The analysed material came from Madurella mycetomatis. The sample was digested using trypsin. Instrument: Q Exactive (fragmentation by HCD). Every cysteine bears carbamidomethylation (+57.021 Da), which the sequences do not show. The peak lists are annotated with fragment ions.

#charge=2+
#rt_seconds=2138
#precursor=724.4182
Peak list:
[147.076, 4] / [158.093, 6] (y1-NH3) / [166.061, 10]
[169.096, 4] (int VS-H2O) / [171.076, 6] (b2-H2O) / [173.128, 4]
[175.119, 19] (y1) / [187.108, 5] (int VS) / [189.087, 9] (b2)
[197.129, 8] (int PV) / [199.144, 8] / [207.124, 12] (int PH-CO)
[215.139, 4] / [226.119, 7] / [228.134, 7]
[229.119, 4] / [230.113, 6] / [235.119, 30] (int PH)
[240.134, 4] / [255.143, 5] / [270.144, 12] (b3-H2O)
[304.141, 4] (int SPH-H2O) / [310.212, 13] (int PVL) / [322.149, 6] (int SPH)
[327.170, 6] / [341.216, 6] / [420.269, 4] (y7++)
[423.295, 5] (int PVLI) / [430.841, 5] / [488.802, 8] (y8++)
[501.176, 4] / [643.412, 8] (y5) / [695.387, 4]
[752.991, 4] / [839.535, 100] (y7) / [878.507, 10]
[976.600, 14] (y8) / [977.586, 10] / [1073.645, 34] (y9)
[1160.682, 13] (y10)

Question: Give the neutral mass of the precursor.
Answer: First m/z − 1.00728, then × 2: 1446.822 Da.

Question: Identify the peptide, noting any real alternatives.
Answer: STVSPHPVLILER (confident)

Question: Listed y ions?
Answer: y1, y5, y7, y8, y9 and y10.

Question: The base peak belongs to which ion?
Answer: That peak, m/z 839.535, is y7: the last 7 residues (PVLILER), charge 1+.

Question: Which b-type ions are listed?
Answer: b2.